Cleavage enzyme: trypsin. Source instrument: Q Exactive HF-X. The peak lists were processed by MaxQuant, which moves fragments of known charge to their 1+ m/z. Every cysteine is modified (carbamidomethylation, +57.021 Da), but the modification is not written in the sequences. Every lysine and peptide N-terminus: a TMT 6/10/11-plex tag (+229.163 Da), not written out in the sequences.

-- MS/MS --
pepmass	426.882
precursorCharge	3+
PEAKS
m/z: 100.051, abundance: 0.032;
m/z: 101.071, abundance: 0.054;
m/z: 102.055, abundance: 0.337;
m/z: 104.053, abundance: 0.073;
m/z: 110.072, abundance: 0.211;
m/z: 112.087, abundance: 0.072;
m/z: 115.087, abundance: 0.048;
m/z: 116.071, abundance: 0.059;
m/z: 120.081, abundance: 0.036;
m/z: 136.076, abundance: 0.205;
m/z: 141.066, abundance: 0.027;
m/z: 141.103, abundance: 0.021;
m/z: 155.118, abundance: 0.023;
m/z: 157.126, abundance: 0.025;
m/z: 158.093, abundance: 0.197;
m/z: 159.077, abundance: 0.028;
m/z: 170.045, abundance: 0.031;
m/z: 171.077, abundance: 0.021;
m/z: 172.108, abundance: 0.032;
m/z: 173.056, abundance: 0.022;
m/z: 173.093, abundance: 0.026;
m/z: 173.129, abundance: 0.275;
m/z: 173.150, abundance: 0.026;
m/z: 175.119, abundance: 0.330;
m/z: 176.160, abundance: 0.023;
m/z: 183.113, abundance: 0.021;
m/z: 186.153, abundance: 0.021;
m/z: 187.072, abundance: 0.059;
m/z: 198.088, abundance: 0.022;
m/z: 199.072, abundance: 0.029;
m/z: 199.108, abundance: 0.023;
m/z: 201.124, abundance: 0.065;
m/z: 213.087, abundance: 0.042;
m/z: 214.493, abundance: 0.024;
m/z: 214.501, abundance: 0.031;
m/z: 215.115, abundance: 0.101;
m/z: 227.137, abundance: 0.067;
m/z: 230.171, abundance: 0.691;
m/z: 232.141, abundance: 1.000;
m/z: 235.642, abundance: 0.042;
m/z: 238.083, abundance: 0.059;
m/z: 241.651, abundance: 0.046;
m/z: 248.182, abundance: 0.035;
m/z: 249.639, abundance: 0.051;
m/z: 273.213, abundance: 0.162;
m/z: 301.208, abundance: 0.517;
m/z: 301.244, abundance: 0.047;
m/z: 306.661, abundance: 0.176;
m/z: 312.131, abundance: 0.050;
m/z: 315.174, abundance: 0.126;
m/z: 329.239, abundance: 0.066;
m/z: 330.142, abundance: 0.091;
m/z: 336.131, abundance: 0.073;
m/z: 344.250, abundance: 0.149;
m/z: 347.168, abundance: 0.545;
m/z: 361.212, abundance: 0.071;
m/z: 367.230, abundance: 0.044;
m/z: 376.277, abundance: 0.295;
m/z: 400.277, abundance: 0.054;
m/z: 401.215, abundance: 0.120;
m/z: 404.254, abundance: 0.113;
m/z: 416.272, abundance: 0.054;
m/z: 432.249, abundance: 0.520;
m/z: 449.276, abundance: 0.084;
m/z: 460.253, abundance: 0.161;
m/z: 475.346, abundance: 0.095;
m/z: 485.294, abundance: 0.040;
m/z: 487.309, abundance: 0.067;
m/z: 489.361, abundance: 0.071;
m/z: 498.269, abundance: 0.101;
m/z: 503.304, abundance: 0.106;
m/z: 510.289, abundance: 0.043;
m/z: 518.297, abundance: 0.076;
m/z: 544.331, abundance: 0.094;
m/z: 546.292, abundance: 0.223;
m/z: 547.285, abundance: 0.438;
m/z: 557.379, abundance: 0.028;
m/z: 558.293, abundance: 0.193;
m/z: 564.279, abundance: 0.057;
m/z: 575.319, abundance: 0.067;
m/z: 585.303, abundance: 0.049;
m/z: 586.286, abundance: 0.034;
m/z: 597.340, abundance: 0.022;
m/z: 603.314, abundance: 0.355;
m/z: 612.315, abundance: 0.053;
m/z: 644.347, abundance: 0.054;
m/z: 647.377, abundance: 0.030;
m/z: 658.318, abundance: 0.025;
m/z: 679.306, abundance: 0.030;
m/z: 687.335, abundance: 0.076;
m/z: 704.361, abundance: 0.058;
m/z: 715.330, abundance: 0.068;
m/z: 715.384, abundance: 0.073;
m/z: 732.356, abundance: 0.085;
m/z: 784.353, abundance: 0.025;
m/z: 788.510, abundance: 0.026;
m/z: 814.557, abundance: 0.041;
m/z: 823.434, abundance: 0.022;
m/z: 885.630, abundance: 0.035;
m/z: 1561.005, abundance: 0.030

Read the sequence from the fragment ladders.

Converting the precursor at m/z 426.882 (3+) to neutral mass gives 1277.624 Da.

y series | from C-terminus | start H2O + H+ (19.018):
y1 175.119: +156.101 = R
y2 232.141: +57.022 = G
y3 347.168: +115.027 = D
y4 460.253: +113.085 = L/I
y5 547.285: +87.032 = S
Taking the last y ion from MH+ leaves 731.35 = residues not identified by this step

b series, reading in from the N-terminus, initial value a proton (1.007):
b1 301.208: +300.201 = A with the terminal +229.16
b2 432.249: +131.041 = M
b3 546.292: +114.043 = N
b4 603.314: +57.022 = G
b5 732.356: +129.042 = E

Peptide: AMNGESLDGR | calculated mass: 1277.624 Da. Caveat: nothing in these steps tells L from I.

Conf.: secure, 99%
Fragment matches: 175.119 [y(1)]; 232.141 [y(2)]; 347.168 [y(3)]; 460.253 [y(4)]; 547.285 [y(5)]; 301.208 [b(1)]; 432.249 [b(2)]; 546.292 [b(3)]; 603.314 [b(4)]; 732.356 [b(5)]; 158.093 [y(1)-NH3]; 215.115 [y(2)-NH3]; 330.142 [y(3)-NH3]; 658.318 [y(6)-H2O]; 585.303 [b(4)-H2O]; 586.286 [b(4)-NH3]; 715.330 [b(5)-NH3]; 273.213 [a(1)]; 404.254 [a(2)]; 518.297 [a(3)]; 575.319 [a(4)]; 704.361 [a(5)]; 159.077 [internal GE-CO]; 173.056 [internal DG]; 173.129 [internal SL-CO]; 183.113 [internal SL-H2O]; 187.072 [internal GE]; 201.124 [internal SL]; 102.055 [imm E]; 104.053 [imm M]; 112.087 [imm R-NH3]; 230.171 [tag ion]